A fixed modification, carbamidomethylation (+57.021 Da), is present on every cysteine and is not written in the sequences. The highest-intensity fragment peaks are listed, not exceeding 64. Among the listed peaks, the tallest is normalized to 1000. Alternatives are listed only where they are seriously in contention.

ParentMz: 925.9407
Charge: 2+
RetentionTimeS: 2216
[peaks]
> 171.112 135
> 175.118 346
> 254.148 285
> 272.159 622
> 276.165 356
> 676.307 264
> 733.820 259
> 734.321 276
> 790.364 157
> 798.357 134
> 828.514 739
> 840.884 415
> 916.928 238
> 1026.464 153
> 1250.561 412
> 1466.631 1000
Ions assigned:
  171.112 b2
  175.118 y1
  254.148 b3-H2O
  272.159 b3
  276.165 y2
  676.307 y11 2+
  733.820 y12 2+
  734.321 y12 2+ iso1
  790.364 y13 2+
  798.357 y6
  840.884 y14 2+
  916.928 p-H2O 2+
  1026.464 y8
  1250.561 y10
  1466.631 y12
Possible sequences:
#1 GITIN(deam)TSHVEYETETR	98%
Modifications: deamidation on N5; Chemical formula: C78H123N21O31; Explained intensity: 87%; Cleavages seen: 9 of 15; Precursor neutral mass: 1849.867 Da

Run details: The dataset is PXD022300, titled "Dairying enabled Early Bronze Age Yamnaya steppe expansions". The sample: organism: Homo sapiens; material: dental calculus (ancient). The peptides come from proteins digested with trypsin. Mass spectrometer: Q Exactive HF.